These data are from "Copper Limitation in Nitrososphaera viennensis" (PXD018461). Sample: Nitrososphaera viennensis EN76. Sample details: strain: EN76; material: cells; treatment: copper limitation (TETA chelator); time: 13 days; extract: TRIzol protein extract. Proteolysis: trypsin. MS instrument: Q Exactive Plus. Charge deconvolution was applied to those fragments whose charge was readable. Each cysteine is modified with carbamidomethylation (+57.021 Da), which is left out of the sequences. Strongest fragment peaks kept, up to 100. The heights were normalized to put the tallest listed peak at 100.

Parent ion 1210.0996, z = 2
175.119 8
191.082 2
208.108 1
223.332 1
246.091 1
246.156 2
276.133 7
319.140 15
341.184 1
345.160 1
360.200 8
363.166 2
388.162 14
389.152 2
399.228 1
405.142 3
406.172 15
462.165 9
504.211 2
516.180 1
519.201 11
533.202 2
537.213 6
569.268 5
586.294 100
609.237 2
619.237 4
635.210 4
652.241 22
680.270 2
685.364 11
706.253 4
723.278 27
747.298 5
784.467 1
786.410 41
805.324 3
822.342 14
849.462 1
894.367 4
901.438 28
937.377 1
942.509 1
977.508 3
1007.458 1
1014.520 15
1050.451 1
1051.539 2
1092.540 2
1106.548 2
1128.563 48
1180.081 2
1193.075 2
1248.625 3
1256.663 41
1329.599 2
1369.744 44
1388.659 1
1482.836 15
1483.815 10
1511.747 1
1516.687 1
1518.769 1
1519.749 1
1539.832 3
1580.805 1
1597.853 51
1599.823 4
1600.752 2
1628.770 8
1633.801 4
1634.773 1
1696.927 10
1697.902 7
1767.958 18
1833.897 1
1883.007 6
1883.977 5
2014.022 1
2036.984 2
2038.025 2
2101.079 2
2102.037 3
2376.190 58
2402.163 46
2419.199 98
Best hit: [+43.0058]-FQSMDAVDILKNIDTVPENAR, fairly high, 85%
Bond coverage: 19 of 20
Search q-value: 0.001
Protein match: Superoxide dismutase (sodA, A0A060HP82)
Protein positions: 59-79
Protein's organism: Nitrososphaera viennensis
Annotated peaks: 175.119 = y(1), 191.082 = b(1), 246.156 = y(2), 319.140 = b(2), 360.200 = y(3), 388.162 = b(3)-H2O, 405.142 = SMDA internal, 406.172 = b(3), 462.165 = QSMD internal, 519.201 = b(4)-H2O, 537.213 = b(4), 569.268 = y(5)-NH3, 586.294 = y(5), 635.210 = b(5)-NH3, 652.241 = b(5), 685.364 = y(6), 706.253 = b(6)-NH3, 723.278 = b(6), 786.410 = y(7), 805.324 = b(7)-NH3, 822.342 = b(7), 901.438 = y(8), 937.377 = b(8), 1014.520 = y(9), 1050.451 = b(9), 1106.548 = y(20)-NH3^2, 1128.563 = y(10), 1256.663 = y(11), 1369.744 = y(12), 1388.659 = b(12)-NH3, 1482.836 = y(13), 1518.769 = b(13), 1597.853 = y(14), 1633.801 = b(14), 1696.927 = y(15), 1767.958 = y(16), 1833.897 = b(16), 1883.007 = y(17), 2014.022 = y(18), 2101.079 = y(19), 2419.199 = p